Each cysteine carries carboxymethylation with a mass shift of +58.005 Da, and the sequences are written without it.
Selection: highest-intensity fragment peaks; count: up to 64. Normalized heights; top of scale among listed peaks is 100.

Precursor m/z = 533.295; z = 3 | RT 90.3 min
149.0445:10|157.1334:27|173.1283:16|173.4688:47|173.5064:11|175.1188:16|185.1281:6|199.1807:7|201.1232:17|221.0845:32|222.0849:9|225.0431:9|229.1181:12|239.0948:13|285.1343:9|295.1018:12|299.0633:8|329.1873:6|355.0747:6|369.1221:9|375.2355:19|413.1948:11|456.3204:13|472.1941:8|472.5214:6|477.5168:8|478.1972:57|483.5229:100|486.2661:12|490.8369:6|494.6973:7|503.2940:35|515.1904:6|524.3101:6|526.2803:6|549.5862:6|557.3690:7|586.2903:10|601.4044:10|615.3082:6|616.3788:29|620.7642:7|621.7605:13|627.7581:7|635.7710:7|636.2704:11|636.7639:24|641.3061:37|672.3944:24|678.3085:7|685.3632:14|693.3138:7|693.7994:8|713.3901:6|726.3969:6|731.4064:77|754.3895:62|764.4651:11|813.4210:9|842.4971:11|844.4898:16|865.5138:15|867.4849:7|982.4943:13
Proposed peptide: FHQLDIIDLQSIR
Assignment confidence: confident
Mods: none; Matched intensity: 34%; Residues the ladder does not order: F1-H2, S11-I12
Peak identities: 175.1188 y1, 285.1343 b2, 375.2355 y3, 413.1948 b3, 486.2661 y4-NH3, 503.2940 y4, 526.2803 b4, 616.3788 y5, 641.3061 b5, 713.3901 y6-H2O, 726.3969 a6, 731.4064 y6, 754.3895 b6, 844.4898 y7, 982.4943 b8

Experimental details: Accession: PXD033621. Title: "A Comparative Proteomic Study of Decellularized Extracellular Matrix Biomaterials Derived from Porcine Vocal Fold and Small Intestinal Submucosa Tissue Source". Source species: Sus scrofa. The sample: material: vocal fold; treatment: decellularized. Protease: trypsin. MS used: Orbitrap Fusion.